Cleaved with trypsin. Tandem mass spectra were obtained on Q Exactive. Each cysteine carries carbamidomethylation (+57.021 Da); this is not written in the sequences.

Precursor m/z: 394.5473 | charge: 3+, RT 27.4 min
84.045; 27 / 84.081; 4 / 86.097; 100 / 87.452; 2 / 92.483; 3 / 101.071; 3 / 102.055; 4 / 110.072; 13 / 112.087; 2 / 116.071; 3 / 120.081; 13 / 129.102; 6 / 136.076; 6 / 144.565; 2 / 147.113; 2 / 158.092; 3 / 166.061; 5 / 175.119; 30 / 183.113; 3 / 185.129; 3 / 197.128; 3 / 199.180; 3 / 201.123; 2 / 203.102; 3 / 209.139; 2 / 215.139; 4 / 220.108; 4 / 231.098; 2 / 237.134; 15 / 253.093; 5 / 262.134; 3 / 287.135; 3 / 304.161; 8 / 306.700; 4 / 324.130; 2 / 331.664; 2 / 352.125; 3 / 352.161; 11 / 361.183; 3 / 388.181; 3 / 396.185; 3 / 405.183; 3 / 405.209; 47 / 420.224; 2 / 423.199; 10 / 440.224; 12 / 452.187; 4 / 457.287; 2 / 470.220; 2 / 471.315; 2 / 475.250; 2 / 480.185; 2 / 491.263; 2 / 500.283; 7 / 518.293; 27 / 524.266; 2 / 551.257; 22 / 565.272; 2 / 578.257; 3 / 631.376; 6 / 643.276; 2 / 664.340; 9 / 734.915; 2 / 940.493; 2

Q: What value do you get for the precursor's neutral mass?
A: Neutral mass = 3 × (m/z − 1.00728) = 1180.620 Da.

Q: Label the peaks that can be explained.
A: [(175.119, "y1"), (304.161, "y2"), (405.209, "y3"), (518.293, "y4"), (631.376, "y5"), (237.134, "b2"), (352.161, "b3"), (423.199, "b4"), (551.257, "b5"), (664.340, "b6"), (158.092, "y1-NH3"), (287.135, "y2-NH3"), (388.181, "y3-NH3"), (500.283, "y4-H2O"), (209.139, "a2"), (197.128, "int. LT-H2O"), (203.102, "int. TE-CO"), (215.139, "int. LT"), (231.098, "int. TE"), (253.093, "int. HD"), (324.130, "int. HDA"), (452.187, "int. HDAQ"), (84.045, "imm(E-H2O)"), (86.097, "imm(L/I)"), (101.071, "imm(Q)"), (102.055, "imm(E)"), (110.072, "imm(H)"), (112.087, "imm(R-NH3)")]

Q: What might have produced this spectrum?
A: VHDAQLLTER, probability 99%

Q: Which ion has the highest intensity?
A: m/z 86.097, ion imm(L/I), the immonium ion of leucine or isoleucine.

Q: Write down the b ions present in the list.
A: b2, b3, b4, b5 and b6.